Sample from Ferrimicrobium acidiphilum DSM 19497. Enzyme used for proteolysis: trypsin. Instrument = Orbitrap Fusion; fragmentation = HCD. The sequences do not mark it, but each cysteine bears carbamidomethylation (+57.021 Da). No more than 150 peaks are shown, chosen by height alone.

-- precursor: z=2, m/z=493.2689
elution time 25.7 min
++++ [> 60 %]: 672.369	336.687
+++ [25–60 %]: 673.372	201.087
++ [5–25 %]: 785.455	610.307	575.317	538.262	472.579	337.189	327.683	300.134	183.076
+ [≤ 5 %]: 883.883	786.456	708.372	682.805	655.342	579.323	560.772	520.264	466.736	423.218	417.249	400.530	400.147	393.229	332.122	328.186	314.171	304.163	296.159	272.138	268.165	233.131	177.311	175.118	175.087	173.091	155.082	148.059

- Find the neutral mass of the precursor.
  984.523 Da, found by subtracting 1.00728 from the m/z and multiplying the difference by 2.

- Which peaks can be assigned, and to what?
  155.082 is internal PG | 173.091 is a(2) | 175.118 is y(1) | 183.076 is b(2)-H2O | 201.087 is b(2) | 268.165 is internal LPG | 296.159 is b(3)-H2O | 304.163 is y(2) | 314.171 is b(3) | 327.683 is y(6)-H2O++ | 328.186 is y(6)-H2O++ 13C | 336.687 is y(6)++ | 337.189 is y(6)++ 13C | 393.229 is y(7)++ | 417.249 is y(3) | 575.317 is y(5) | 655.342 is y(6)-NH3 | 672.369 is y(6) | 673.372 is y(6) 13C | 785.455 is y(7) | 786.456 is y(7) 13C

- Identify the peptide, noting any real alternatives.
  EALPGTIQ(+0.98)R, probability 0.99